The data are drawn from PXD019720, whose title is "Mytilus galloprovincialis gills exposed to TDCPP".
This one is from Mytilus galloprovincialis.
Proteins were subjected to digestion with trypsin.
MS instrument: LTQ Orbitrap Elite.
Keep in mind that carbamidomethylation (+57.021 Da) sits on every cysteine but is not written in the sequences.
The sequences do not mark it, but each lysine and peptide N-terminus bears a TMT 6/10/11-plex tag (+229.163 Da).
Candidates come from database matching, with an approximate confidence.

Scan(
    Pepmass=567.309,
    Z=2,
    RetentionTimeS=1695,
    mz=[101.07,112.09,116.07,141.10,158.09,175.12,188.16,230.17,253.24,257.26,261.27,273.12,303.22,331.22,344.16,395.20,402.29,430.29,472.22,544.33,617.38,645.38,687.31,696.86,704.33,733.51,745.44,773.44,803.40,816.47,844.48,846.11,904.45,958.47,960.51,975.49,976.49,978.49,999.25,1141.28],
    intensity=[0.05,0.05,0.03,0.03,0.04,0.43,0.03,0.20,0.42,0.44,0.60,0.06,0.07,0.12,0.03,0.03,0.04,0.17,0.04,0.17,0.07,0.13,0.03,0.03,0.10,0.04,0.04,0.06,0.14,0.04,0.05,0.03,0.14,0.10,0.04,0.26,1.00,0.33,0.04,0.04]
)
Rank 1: TVNTQADR (0.99)
PTMs: only the fixed ones | Chemical formula: C43[13C]4H81N14[15N]O17 | Calculated mass: 1132.6039 Da | Explained intensity: 36% | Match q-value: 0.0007 | Precursor neutral mass: 1132.603 Da | Residues the ladder does not order: none
Marked peaks: 101.07 is immonium Q; 112.09 is immonium R-NH3; 158.09 is y1-NH3; 175.12 is y1; 230.17 is cleaved tag; 273.12 is y2-NH3; 303.22 is a1; 331.22 is b1; 344.16 is y3-NH3; 402.29 is a2; 430.29 is b2; 472.22 is y4-NH3; 544.33 is b3; 617.38 is a4; 645.38 is b4; 687.31 is y6-NH3; 704.33 is y6; 745.44 is a5; 773.44 is b5; 803.40 is y7; 844.48 is b6